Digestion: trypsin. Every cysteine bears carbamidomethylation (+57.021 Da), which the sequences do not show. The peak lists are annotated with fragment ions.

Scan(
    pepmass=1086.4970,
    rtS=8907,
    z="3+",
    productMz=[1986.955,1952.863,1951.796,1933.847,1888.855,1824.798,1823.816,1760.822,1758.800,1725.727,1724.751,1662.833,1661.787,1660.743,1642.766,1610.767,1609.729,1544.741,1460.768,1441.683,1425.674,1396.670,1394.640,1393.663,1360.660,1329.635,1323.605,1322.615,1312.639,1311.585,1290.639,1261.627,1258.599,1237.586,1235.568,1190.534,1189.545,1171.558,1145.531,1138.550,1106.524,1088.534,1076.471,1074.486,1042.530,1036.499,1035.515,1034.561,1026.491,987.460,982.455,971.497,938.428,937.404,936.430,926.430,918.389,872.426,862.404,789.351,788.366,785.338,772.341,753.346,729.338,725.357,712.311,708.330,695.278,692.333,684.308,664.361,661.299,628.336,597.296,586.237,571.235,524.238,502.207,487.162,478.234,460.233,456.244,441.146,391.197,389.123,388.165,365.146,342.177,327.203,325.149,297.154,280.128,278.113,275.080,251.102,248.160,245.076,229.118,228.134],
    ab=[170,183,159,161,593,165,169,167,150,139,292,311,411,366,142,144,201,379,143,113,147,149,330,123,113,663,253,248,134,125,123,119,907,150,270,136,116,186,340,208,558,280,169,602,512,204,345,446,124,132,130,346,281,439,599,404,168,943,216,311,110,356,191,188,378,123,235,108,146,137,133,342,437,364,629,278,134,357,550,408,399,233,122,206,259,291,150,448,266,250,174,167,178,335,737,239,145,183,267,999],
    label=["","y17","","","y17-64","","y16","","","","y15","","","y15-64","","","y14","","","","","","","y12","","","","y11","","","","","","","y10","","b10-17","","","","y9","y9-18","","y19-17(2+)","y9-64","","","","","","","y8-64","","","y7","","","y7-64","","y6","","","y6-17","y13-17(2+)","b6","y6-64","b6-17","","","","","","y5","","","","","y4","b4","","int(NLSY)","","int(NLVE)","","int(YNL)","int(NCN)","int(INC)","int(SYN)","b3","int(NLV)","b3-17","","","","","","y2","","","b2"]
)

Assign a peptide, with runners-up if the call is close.
1. NINCNLSYNLVEVDSQ[Deamidated]ASEAVFQHM[Oxidation]ETK, probability 0.90

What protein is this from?
Sulfide:quinone oxidoreductase, mitochondrial (A0A3Q0KGN3), residues 288 to 315.